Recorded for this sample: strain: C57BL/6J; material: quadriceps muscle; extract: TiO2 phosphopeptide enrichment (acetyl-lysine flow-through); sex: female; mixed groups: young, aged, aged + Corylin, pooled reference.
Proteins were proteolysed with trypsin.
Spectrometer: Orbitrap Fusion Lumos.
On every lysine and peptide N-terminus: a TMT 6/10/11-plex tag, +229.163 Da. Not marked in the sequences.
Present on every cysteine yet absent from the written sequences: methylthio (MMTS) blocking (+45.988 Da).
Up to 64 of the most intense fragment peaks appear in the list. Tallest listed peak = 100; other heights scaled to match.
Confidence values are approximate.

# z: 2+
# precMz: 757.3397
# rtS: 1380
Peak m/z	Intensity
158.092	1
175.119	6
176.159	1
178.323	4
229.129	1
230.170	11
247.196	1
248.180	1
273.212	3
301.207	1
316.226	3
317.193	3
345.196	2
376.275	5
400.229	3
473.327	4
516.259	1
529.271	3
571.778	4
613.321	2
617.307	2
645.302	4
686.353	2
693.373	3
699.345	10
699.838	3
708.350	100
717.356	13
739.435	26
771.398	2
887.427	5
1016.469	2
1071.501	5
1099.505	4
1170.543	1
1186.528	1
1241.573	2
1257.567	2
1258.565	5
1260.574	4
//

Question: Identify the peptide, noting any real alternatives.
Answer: DGNELEET[Phospho]AAR, 0.99

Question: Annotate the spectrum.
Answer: 158.09 [y1-NH3+], 175.12 [y1+], 229.13 [y2-NH3+], 230.17 [tag ion], 317.19 [y3+], 345.20 [b1+], 400.23 [y4-H3PO4+], 516.26 [b3+], 529.27 [y5-H3PO4+], 617.31 [a4+], 645.30 [b4+], 708.35 [precursor-H3PO4++], 771.40 [y7-H3PO4+], 887.43 [b6+], 1016.47 [b7+], 1071.50 [y10-H3PO4+], 1099.51 [b8-H3PO4+], 1170.54 [b9-H3PO4+], 1241.57 [b10-H3PO4+]

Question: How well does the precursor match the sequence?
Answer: The computed m/z is 757.3403; the error is therefore -0.8 ppm.

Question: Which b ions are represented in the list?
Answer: b1, b3, b4, b6 and b7.